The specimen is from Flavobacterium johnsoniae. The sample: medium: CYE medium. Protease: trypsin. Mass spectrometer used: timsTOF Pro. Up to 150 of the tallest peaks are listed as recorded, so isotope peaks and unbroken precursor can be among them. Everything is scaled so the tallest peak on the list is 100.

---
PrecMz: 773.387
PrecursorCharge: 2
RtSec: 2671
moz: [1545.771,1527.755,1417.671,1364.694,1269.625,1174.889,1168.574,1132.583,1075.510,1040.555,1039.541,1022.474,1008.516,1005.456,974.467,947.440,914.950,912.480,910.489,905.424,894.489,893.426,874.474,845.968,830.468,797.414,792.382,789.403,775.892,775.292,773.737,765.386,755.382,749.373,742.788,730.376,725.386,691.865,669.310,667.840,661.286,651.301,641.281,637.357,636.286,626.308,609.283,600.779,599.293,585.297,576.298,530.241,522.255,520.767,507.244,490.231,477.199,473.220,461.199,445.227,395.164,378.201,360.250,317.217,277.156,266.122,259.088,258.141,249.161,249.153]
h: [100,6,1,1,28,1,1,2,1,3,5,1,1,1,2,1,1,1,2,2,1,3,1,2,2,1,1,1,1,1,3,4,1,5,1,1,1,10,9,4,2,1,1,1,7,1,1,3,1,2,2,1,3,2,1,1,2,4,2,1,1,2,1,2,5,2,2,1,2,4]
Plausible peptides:
1. YITEELKEYETK - 99%
Modified residues: none; Molecular formula: C70H108N14O25; Share of listed intensity explained: 64%; Residues the ladder does not order: Y1-I2, E8-Y9, E10-K12
Annotated peaks: {"669.31": "y5", "910.49": "y7", "1039.54": "y8", "1168.57": "y9", "1269.63": "y10", "277.16": "b2", "378.20": "b3", "507.24": "b4", "636.29": "b5", "749.37": "b6", "585.30": "b9^2+", "522.26": "y4-18", "651.30": "y5-18", "626.31": "y10-18^2+", "1364.69": "y11-18", "249.16": "a2", "1545.77": "prec"}